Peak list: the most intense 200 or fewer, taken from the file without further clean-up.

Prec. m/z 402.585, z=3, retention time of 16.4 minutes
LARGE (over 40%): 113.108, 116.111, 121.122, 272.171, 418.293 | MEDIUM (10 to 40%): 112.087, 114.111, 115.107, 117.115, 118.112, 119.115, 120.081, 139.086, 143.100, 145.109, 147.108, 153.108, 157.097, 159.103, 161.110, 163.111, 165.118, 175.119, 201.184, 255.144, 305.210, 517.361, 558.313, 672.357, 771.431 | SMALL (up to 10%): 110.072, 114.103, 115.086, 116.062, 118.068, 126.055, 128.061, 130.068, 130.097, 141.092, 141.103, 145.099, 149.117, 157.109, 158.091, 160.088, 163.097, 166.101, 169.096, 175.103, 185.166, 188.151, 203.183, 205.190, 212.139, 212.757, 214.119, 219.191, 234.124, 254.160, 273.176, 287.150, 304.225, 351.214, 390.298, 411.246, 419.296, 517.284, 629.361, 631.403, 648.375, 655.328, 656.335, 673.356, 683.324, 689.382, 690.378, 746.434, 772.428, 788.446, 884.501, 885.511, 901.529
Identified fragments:
112.087  imm R-NH3
113.108  reporter
114.103  reporter
114.111  reporter
115.107  reporter
116.111  reporter
117.115  reporter
118.112  reporter
119.115  reporter
121.122  reporter
158.091  y(1)-NH3
175.119  y(1)
254.160  y(2)-H2O
255.144  y(2)-NH3
272.171  y(2)
273.176  y(2) isotope
305.210  cleaved tag
390.298  a(1)
411.246  y(3)-NH3
418.293  b(1)
419.296  b(1) isotope
517.284  int. VNFR
517.361  b(2)
558.313  y(4)-NH3
631.403  b(3)
672.357  y(5)-NH3
673.356  y(5)-NH3 isotope
689.382  y(5)
771.431  y(6)-NH3
772.428  y(6)-NH3 isotope
788.446  y(6)
ID: [iTRAQ8plex]-IVNFRPR (confidence 99%)
Modified residues: an iTRAQ 8-plex tag on the N-terminus
Explained intensity: 67%
Bonds covered: 5 of 6
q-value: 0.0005
Residues whose order the peaks leave open: F4-R5

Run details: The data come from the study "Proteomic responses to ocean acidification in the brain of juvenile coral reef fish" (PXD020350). The sample comes from Acanthochromis polyacanthus. Conditions of this sample: material: whole brain; time: juvenile, 5 weeks old; extract: protein, tryptic peptides, SCX fractionated; mixed channels: control and elevated CO2 (short-term, long-term, inter-generational) for sensitive and tolerant parental phenotypes. The peptides result from digestion with trypsin. Data were collected on Q Exactive HF.